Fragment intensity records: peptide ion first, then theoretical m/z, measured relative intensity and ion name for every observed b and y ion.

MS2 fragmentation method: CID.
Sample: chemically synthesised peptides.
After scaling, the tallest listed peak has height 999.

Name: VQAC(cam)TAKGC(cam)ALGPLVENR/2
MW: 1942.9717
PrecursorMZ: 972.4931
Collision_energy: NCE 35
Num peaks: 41
289.162 30 y(2)
299.171 20 b(3)
418.204 90 y(3)
459.202 20 b(4)
484.780 20 y(9)^2
488.721 20 b(9)^2
517.273 60 y(4)
560.250 40 b(5)
580.781 10 b(11)^2
593.306 20 y(11)^2
630.357 20 y(5)
631.287 60 b(6)
657.353 60 y(12)^2
692.872 50 y(13)^2
714.360 20 b(14)^2
727.410 230 y(6)
743.396 50 y(14)^2
759.382 50 b(7)
784.431 569 y(7)
816.403 60 b(8)
823.411 270 y(15)^2
828.416 30 b(16)^2
858.930 290 y(16)^2
885.437 60 b(17)^2
897.515 310 y(8)
922.959 160 y(17)^2
1047.471 90 b(10)
1128.583 140 y(10)
1160.555 220 b(11)
1185.604 999 y(11)
1217.577 70 b(12)
1313.699 270 y(12)
1314.629 50 b(13)
1384.737 160 y(13)
1427.713 80 b(14)
1485.784 100 y(14)
1526.782 120 b(15)
1645.815 40 y(15)
1655.824 130 b(16)
1716.852 60 y(16)
1769.867 40 b(17)

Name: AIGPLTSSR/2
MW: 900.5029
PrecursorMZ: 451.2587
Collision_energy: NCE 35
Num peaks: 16
175.119 164 y(1)
185.128 213 b(2)
242.150 82 b(3)
262.151 33 y(2)
282.161 16 y(5)^2
330.687 262 y(6)^2
339.203 33 b(4)
349.183 262 y(3)
359.198 999 y(7)^2
415.740 82 y(8)^2
553.334 65 b(6)
563.315 65 y(5)
640.366 16 b(7)
660.367 164 y(6)
717.389 917 y(7)
727.398 115 b(8)

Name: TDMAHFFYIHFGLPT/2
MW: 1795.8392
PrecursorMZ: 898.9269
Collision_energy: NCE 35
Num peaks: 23
534.292 20 y(5)
556.218 50 b(5)
632.284 110 b(10)^2
671.351 100 y(6)
689.851 80 y(11)^2
703.287 110 b(6)
705.819 90 b(11)^2
725.369 30 y(12)^2
734.329 500 b(12)^2
784.435 40 y(7)
790.871 999 b(13)^2
839.398 100 b(14)^2
850.355 90 b(7)
947.499 70 y(8)
1013.419 70 b(8)
1094.567 120 y(9)
1126.503 150 b(9)
1241.635 120 y(10)
1263.562 80 b(10)
1378.694 40 y(11)
1410.630 40 b(11)
1467.651 20 b(12)
1580.772 220 y(13)

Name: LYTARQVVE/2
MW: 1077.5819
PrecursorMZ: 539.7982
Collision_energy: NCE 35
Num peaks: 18
247.129 342 y(2)
277.155 197 b(2)
346.197 26 y(3)
378.202 66 b(3)
401.725 39 y(7)^2
416.737 289 b(7)^2
449.239 53 b(4)
466.272 999 b(8)^2
474.256 92 y(4)
483.256 66 y(8)^2
605.341 79 b(5)
630.357 79 y(5)
701.394 118 y(6)
733.399 79 b(6)
802.442 789 y(7)
832.468 920 b(7)
931.536 736 b(8)
965.505 26 y(8)

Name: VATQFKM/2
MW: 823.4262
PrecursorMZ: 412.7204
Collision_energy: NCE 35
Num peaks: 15
150.058 320 y(1)
171.113 330 b(2)
272.160 70 b(3)
277.144 20 y(4)^2
278.153 70 y(2)
327.668 240 y(5)^2
338.195 100 b(6)^2
363.186 20 y(6)^2
400.219 80 b(4)
425.222 160 y(3)
547.287 160 b(5)
553.280 120 y(4)
654.328 999 y(5)
675.382 470 b(6)
725.365 170 y(6)

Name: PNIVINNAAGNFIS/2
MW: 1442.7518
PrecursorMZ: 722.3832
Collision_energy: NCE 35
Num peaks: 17
212.103 23 b(2)
325.187 209 b(3)
424.255 441 b(4)
480.245 23 y(4)
537.267 813 y(5)
608.304 279 y(6)
651.382 302 b(6)
679.341 209 y(7)
765.425 116 b(7)
793.384 209 y(8)
836.462 232 b(8)
907.427 999 y(9)
964.521 46 b(10)
1020.511 534 y(10)
1078.564 116 b(11)
1119.579 93 y(11)
1225.632 325 b(12)

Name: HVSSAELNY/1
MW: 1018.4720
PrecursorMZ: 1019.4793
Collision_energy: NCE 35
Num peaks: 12
324.167 20 b(3)
409.208 30 y(3)
411.199 30 b(4)
482.236 100 b(5)
538.251 30 y(4)
609.288 10 y(5)
611.278 490 b(6)
696.320 200 y(6)
724.362 869 b(7)
783.352 140 y(7)
838.405 999 b(8)
882.420 30 y(8)